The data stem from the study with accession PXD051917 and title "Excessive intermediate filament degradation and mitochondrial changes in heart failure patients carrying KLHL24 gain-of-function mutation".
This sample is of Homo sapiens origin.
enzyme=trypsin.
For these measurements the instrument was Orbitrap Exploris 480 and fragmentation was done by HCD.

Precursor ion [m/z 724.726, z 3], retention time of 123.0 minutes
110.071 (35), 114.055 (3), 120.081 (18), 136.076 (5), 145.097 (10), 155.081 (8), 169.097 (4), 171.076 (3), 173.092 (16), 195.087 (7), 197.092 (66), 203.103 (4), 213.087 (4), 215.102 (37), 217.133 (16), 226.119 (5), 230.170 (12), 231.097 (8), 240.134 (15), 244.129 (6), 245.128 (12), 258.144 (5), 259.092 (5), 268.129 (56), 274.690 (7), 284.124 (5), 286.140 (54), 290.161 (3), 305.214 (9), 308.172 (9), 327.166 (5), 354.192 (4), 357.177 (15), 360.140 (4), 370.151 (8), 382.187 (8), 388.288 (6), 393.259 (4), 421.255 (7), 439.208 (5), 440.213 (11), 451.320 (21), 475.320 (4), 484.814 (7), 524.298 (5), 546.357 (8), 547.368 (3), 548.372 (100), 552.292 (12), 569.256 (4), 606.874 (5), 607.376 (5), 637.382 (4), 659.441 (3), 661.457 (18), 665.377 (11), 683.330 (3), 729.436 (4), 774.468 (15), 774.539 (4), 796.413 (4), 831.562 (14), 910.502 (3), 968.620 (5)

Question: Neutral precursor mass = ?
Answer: Neutral mass: 2171.156 Da; formula: (m/z − 1.00728) × 3.

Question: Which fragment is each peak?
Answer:
451.320: y1 +K(+304.21)
548.372: y2 +P
274.690: y2²⁺
661.457: y3 +L
774.539: y4 +L
831.562: y5 +G
968.620: y6 +H
484.814: y6²⁺
606.874: y8²⁺ +PF
114.055: b1 +(+42.01)-A
215.102: b2 +T
286.140: b3 +A
357.177: b4 +A
197.092: b2-H2O
268.129: b3-H2O
440.213: b5-H2O
569.256: b6-H2O
258.144: a3
145.097: internal TA-CO
155.081: internal TA-H2O
173.092: internal TA
195.087: internal HG
203.103: internal TE-CO
213.087: internal TE-H2O
217.133: internal PF-CO
226.119: internal TAA-H2O
231.097: internal TE
244.129: internal TAA
245.128: internal PF
259.092: internal EE
308.172: internal HGL
360.140: internal TEE
382.187: internal PFH
421.255: internal HGLL
439.208: internal PFHG
552.292: internal PFHGL
665.377: internal PFHGLL
683.330: internal PFPFHG
110.071: H immonium
120.081: F immonium
305.214: intact tag
607.376: y8²⁺ 13C

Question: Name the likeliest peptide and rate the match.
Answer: (+42.01)-ATAATEEPFPFHGLLPK(+304.21) (prob. 99%)